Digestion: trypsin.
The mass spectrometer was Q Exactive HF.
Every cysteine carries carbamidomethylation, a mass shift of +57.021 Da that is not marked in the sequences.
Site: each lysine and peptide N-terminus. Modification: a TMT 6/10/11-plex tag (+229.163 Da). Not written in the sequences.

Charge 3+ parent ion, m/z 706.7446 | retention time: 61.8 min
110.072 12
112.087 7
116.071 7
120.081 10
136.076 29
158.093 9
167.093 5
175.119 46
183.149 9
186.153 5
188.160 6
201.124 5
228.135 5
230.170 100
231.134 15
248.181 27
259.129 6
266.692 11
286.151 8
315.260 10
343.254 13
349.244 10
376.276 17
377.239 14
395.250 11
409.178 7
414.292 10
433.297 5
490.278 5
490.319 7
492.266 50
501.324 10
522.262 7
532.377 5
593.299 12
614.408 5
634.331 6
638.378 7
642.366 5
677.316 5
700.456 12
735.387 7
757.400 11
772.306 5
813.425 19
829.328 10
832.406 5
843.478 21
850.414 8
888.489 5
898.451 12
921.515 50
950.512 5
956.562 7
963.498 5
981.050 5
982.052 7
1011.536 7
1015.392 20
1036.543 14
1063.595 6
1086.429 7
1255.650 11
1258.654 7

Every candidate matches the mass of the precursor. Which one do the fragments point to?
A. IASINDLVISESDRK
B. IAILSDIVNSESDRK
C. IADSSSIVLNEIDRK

The answer is A. The number of matched b and y ions is 13 for A, 7 for B and 6 for C.

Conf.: near certain
Fragment matches: 376.276 y(1); 532.377 y(2); 266.692 y(2)²⁺; 950.512 y(6); 1063.595 y(7); 638.378 y(9)²⁺; 888.489 y(14)²⁺; 343.254 b(1); 414.292 b(2); 501.324 b(3); 614.408 b(4); 843.478 b(6); 956.562 b(7); 315.260 a(1); 112.087 immonium R-NH3; 230.170 cleaved tag